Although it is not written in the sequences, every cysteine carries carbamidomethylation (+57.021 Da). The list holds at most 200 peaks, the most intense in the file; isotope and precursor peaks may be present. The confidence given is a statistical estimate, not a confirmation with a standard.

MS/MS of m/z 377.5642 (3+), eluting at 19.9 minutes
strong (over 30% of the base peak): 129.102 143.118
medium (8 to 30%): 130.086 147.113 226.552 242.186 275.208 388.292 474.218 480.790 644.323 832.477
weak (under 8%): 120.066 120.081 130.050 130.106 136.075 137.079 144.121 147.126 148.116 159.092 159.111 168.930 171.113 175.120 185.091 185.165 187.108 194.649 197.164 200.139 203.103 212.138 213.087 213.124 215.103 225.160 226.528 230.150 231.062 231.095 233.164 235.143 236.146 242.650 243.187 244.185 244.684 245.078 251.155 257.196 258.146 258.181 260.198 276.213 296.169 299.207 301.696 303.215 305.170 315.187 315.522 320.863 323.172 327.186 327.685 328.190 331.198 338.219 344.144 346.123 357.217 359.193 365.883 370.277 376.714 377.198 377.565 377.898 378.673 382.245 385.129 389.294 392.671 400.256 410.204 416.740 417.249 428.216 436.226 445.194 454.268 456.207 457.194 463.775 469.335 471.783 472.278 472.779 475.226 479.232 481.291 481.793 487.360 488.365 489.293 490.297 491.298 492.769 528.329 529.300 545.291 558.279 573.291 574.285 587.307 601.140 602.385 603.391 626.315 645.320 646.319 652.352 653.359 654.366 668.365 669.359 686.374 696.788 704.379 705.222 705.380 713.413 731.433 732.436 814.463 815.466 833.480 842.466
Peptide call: GIKTEDVLKK
Match confidence: 0.99
Calculated mass: 1129.6707 Da; Error: +0.1 ppm; Intensity explained: 74%; Cleavages seen: 8 of 9; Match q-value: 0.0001; Protein: Glycine--tRNA ligase beta subunit (glyS, H9UCQ5); Protein positions: 118-127; Taxon: Fervidobacterium pennivorans; Neutral mass: 1129.671 Da; Stretches of unproven order: G1-I2
Peak identities:
129.10  y(1)-H2O+
130.09  y(1)-NH3+
130.11  y(1)-H2O+ M+1
143.12  a(2)+
144.12  a(2)+ M+1
147.11  y(1)+
148.12  y(1)+ M+1
171.11  b(2)+
187.11  int. DV-CO
194.65  y(3)++
203.10  int. TE-CO
212.14  int. KT-H2O
213.09  int. TE-H2O
215.10  int. DV
230.15  int. KT
231.10  int. TE
242.19  int. IK
243.19  int. IK M+1
244.19  y(4)++
244.68  y(4)++ M+1
245.08  int. ED
257.20  y(2)-H2O+
258.18  y(2)-NH3+
275.21  y(2)+
276.21  y(2)+ M+1
299.21  b(3)+
301.70  y(5)++
320.86  y(8)+++
344.14  int. EDV
346.12  int. TED
357.22  y(6)-H2O++
359.19  int. KTE
377.57  p+++
377.90  p+++ M+1
382.25  b(4)-H2O+
388.29  y(3)+
389.29  y(3)+ M+1
400.26  b(4)+
416.74  y(7)++
445.19  int. TEDV
471.78  y(8)-H2O++
472.28  y(8)-NH3++
472.78  y(8)-NH3++ M+1
474.22  int. KTED
475.23  int. KTED M+1
480.79  y(8)++
481.29  y(8)++ M+1
481.79  y(8)++ M+2
487.36  y(4)+
488.37  y(4)+ M+1
528.33  y(9)-H2O++
529.30  b(5)+
602.39  y(5)+
603.39  y(5)+ M+1
626.32  b(6)-H2O+
644.32  b(6)+
713.41  y(6)-H2O+
731.43  y(6)+
732.44  y(6)+ M+1
814.46  y(7)-H2O+
815.47  y(7)-H2O+ M+1
832.48  y(7)+
833.48  y(7)+ M+1

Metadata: Sample source (organism): Fervidobacterium pennivorans DSM 9078. Conditions of this sample: strain: DSM 9078; genome: CP003260. Protease used: trypsin. The experiment used Orbitrap Exploris 480 as its mass spectrometer.